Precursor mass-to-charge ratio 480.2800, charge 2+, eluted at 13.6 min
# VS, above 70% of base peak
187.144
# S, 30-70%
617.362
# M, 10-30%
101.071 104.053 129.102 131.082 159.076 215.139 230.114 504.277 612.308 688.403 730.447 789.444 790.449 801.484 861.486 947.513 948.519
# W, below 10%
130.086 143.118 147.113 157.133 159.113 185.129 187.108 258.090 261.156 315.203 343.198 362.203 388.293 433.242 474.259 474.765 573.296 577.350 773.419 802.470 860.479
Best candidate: SAAIIAATGGK (confidence 0.99)
PTMs: none
Precursor error: +0.7 ppm
Matched intensity: 41%
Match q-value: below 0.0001
Protein match: Sun protein (Amuc_0561, B2UP28)
Position in protein: 249-259
Measured neutral mass: 958.545 Da
Fragment annotation: y1 +K (147.113); y3 +GG (261.156); y4 +T (362.203); y5 +A (433.242); y6 +A (504.277); y7 +I (617.362); y8 +I (730.447); y9 +A (801.484); b2 +SA (159.076); b3 +A (230.114); b4 +I (343.198); y1-H2O (129.102); y1-NH3 (130.086); y2-NH3 (187.108); a2 (131.082); a4 (315.203)
Likely also present: TLGSMSATGQDKIK, 3+, precursor 479.59. Ions: b2 (215.139); y3 (388.293); y6 (688.403); y7 (789.444); y8 (860.479); y9 (947.513)

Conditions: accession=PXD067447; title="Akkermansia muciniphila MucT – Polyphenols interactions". Sample source (organism): Akkermansia muciniphila ATCC BAA-835. Sample details: strain: MucT (ATCC BAA-835); material: cells; medium: basal medium; treatment: vehicle control; time: 21 h. Proteins were digested with trypsin. Recorded with HCD fragmentation (instrument: Orbitrap Exploris 480).